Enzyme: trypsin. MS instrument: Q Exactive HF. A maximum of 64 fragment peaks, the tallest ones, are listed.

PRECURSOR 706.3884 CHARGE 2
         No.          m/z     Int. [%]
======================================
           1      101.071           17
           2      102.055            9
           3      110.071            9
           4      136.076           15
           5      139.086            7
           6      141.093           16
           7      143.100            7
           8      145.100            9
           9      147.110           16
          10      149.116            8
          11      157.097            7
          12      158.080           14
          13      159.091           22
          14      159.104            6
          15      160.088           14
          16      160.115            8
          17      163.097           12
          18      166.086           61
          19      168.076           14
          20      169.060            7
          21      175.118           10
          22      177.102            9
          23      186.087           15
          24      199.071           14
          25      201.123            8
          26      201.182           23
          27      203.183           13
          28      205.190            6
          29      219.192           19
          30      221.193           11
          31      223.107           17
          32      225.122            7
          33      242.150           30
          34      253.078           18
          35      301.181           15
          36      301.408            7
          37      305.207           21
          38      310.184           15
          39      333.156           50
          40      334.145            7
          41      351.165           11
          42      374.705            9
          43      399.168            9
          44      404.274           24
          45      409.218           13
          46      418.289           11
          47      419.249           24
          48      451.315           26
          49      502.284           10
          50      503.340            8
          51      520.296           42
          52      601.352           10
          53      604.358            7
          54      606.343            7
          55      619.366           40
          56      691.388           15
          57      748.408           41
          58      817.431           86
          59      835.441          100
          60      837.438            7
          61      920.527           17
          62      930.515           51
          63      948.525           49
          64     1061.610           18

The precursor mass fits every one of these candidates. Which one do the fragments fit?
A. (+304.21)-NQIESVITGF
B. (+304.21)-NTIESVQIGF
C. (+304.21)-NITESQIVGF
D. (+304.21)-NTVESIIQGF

D: (+304.21)-NTVESIIQGF. Ion matches (b and y): 3 for A, 5 for B, 3 for C and 10 for D.

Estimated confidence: 99%
Peak assignments: 101.07: Q immonium | 102.06: E immonium | 166.09: y1 | 186.09: int. QG | 201.12: int. TV | 223.11: y2 | 242.15: int. IQ | 333.16: y3-H2O | 351.17: y3 | 419.25: b1 | 502.28: b2-H2O | 520.30: b2 | 601.35: b3-H2O | 619.37: b3 | 748.41: b4 | 817.43: b5-H2O | 835.44: b5 | 920.53: a6 | 930.52: b6-H2O | 948.53: b6 | 1061.61: b7